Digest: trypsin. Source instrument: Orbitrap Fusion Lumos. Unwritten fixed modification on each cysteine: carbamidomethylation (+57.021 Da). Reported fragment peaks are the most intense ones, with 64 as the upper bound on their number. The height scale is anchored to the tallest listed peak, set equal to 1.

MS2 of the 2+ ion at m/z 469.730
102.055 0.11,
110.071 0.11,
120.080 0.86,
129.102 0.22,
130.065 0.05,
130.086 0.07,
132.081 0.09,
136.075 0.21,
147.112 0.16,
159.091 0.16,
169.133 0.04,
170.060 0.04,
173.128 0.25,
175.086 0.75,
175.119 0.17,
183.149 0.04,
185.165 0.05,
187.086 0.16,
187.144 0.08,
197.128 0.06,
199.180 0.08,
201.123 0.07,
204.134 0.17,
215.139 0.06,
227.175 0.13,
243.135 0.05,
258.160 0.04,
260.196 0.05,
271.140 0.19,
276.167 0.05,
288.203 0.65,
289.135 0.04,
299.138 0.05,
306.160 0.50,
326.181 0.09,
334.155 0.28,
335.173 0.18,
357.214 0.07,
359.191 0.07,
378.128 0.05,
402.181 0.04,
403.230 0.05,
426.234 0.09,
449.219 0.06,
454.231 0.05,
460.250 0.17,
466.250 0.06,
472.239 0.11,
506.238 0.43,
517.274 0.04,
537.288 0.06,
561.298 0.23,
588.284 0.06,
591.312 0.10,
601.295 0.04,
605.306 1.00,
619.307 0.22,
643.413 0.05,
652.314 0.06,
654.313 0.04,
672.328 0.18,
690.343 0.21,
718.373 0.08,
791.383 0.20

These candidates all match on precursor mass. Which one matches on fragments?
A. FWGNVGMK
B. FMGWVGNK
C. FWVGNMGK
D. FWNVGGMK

C: FWVGNMGK.

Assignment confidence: 99%
What each peak is: y6 605.306, immonium F 120.080, a2 306.160, y5 506.238, b2 334.155, y1-H2O 129.102, y7 791.383, VGN internal 271.140, y3 335.173, y2 204.134, immonium W 159.091, y1 147.112, y1-NH3 130.086, y4 449.219, y6-NH3 588.284, VGNM internal 402.181
Probably co-isolated: KLDDFVETGDIR (3+, m/z 469.91): y1 175.119, y2 288.203, b3 357.214, y3 403.230, y4 460.250, b4 472.239, y5 561.298, b5 619.307, y6 690.343, b6 718.373